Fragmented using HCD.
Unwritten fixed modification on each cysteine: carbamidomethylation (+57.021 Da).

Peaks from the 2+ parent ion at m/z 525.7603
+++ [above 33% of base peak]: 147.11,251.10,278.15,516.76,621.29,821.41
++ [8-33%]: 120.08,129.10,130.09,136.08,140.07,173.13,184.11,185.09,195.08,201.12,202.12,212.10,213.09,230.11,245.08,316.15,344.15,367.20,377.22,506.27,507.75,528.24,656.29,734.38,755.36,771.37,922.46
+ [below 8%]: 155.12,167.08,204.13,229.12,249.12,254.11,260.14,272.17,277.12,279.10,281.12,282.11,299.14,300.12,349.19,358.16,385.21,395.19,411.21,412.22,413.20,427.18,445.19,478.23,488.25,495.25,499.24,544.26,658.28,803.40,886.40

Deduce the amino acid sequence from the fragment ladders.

A precursor at m/z 525.7603 with charge 2+ means a neutral mass of 1049.506 Da.

y ladder, starting at 19.018 for water plus a proton, read from the C-terminus:
y1 147.11: +128.09 = K
y2 278.15: +131.04 = M
y3 377.22: +99.07 = V
y4 506.27: +129.05 = E
y5 621.29: +115.02 = D
y6 734.38: +113.09 = L/I
y7 821.41: +87.03 = S
y8 922.46: +101.05 = T
What is left from the last y ion to MH+: 128.05 = Q

It matches QTSLDEVMK, which is 1049.506 Da by calculation. These steps cannot tell L from I.

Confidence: firm, 99%
Peak annotations: y1-H2O 129.10 | y1-NH3 130.09 | y1 147.11 | internal-SL-CO 173.13 | internal-SL 201.12 | a2 202.12 | b2-H2O 212.10 | b2-NH3 213.09 | internal-LD 229.12 | b2 230.11 | internal-DE 245.08 | y2-H2O 260.14 | y2 278.15 | b3-H2O 299.14 | b3-NH3 300.12 | internal-SLD 316.15 | internal-DEV 344.15 | internal-LDE 358.16 | y3 377.22 | y7²⁺ 411.21 | b4-H2O 412.22 | b4-NH3 413.20 | internal-SLDE 445.19 | y4-H2O 488.25 | y4 506.27 | prec-H2O²⁺ 516.76 | b5-NH3 528.24 | y5 621.29 | b6-H2O 656.29 | y6 734.38 | b7-H2O 755.36 | y7-H2O 803.40 | y7 821.41 | b8-H2O 886.40 | y8 922.46